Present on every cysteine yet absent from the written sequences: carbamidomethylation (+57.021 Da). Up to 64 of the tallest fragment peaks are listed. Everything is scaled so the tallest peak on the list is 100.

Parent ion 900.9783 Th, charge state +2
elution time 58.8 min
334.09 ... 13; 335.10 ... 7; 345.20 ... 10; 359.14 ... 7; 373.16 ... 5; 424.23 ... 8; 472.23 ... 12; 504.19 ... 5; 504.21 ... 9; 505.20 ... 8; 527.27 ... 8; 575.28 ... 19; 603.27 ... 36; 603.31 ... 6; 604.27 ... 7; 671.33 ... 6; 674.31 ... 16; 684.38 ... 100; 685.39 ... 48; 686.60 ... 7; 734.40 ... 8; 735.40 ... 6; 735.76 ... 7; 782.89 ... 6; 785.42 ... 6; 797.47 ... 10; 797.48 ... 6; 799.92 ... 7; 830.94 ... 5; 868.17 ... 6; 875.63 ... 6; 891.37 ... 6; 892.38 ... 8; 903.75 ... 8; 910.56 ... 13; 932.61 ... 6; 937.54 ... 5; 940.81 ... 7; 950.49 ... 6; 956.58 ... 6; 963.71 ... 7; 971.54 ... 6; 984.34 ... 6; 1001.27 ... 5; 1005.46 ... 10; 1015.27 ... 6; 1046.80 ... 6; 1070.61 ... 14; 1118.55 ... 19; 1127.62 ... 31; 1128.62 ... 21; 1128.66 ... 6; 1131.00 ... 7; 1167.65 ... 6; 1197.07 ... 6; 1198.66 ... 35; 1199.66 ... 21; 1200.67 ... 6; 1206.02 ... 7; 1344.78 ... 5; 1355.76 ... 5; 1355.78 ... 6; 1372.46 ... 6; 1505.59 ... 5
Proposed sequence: MAMLGVAGCLIPELLGR
How sure: 99%
Lower-ranked matches: none found
Elemental formula: C78H137N21O21S3
Calculated mass: 1799.9460 Da
Measured neutral mass: 1799.942 Da
Order taken from the database: M1-A2, L4-G5, P12-L14, L15-R17
Marked peaks:
ion	m/z
b3	334.09
y3	345.20
b5	504.21
y9-H2O++ or y9-NH3++	527.27
a6	575.28
b6	603.27
b7	674.31
y6	684.38
y6 isotope	685.39
y14++	734.40
y7	797.47
y15++	799.92
b9	891.37
y8	910.56
y9	1070.61
y10	1127.62
y10 isotope	1128.62
y11	1198.66
y11 isotope	1199.66

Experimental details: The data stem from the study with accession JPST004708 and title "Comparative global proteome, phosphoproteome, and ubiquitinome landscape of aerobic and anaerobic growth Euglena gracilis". The biological source of the sample is Euglena gracilis. Sample details: strain: NIES-48; material: cells; treatment: anaerobic (sealed, dark, no shaking, 2 days); medium: nitrogen-free modified Cramer-Myers medium pH 3.5; extract: K-epsilon-GG ubiquitin remnant peptide enrichment; method: timsTOF HT, 60 min gradient, DDA. The peptides result from digestion with trypsin. Expect fragment mass errors of up to 0.5 m/z.